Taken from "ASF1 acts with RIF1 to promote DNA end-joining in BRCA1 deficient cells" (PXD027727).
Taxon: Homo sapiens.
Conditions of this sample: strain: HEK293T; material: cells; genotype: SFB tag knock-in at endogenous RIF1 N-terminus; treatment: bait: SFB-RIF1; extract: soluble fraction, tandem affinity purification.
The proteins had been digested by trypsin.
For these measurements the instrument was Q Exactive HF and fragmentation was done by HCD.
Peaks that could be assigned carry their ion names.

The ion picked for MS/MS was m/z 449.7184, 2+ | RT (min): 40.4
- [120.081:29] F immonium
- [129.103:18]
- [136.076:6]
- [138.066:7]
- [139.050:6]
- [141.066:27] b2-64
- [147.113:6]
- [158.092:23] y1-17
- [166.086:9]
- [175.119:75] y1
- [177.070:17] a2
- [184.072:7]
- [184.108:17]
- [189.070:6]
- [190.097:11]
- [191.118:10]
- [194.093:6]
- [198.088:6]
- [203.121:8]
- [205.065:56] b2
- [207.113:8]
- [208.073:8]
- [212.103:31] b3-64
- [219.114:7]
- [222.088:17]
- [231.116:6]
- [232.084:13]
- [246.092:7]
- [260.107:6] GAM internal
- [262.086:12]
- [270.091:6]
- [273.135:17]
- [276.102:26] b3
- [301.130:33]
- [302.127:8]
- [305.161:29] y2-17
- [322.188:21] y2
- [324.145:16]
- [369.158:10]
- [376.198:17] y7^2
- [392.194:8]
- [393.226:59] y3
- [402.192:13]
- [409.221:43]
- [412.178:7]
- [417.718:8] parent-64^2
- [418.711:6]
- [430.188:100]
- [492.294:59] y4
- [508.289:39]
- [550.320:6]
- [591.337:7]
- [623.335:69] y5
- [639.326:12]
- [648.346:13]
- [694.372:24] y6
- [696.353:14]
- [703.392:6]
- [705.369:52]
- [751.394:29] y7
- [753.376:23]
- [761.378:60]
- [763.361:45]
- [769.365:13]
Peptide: M(+15.99)GAMVAFR [99%]
Monoisotopic mass: 897.4201 Da
Error: +2.4 ppm
Cleavages seen: 7 of 7
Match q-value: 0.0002
From protein: Acetyl-CoA carboxylase 2 (ACACB, O00763)
Position in protein: 1366-1373
Taxon: Homo sapiens
Measured neutral mass: 897.422 Da
Residues whose order the peaks leave open: none
Another precursor seems to contribute: M(+15.99)GGMVSFR (2+, m/z 450.71): 262.086 (b3) | 409.221 (y3) | 508.289 (y4) | 639.326 (y5) | 696.353 (y6) | 753.376 (y7)